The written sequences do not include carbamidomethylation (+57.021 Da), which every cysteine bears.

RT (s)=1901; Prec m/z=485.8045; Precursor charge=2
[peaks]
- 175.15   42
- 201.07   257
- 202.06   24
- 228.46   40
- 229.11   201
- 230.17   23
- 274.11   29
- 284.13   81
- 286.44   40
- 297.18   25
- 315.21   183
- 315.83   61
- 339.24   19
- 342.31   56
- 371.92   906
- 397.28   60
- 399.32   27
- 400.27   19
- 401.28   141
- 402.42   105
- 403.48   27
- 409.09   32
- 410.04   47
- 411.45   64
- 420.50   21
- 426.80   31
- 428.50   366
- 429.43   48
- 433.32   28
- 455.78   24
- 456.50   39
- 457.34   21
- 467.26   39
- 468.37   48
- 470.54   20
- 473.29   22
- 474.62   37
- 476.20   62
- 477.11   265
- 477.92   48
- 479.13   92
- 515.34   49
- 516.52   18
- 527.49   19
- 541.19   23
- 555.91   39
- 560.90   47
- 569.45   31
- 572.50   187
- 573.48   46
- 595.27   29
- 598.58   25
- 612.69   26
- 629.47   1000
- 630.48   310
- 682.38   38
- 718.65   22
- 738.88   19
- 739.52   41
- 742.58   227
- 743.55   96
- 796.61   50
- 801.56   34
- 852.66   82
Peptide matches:
  DLIGGIKVR, 0.99
Formula: C43H79N13O12
Mass error: -2.7 ppm
Species: Bacillus subtilis
Specificity: one end was not made by the enzyme
Peak labels: 175.15 is y1 | 201.07 is a2 | 229.11 is b2 | 315.21 is y6²⁺ | 342.31 is b3 | 371.92 is y7²⁺ | 399.32 is b4 | 402.42 is y3 | 403.48 is y3 M+1 | 428.50 is y8²⁺ | 477.11 is parent-H2O²⁺ | 569.45 is b6 | 572.50 is y5 | 573.48 is y5 M+1 | 629.47 is y6 | 630.48 is y6 M+1 | 742.58 is y7 | 743.55 is y7 M+1 | 796.61 is b8

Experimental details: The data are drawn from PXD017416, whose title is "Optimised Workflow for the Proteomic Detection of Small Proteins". Sample species: Bacillus subtilis subsp. subtilis str. 168. Sample details: strain: 168 trp+; material: cells (intracellular proteins); extract: Arg-C digest; method: LTQ Orbitrap Elite, CID. Method used for fragmentation: CID. Low-resolution MS/MS; allow 0.5 m/z on fragment masses.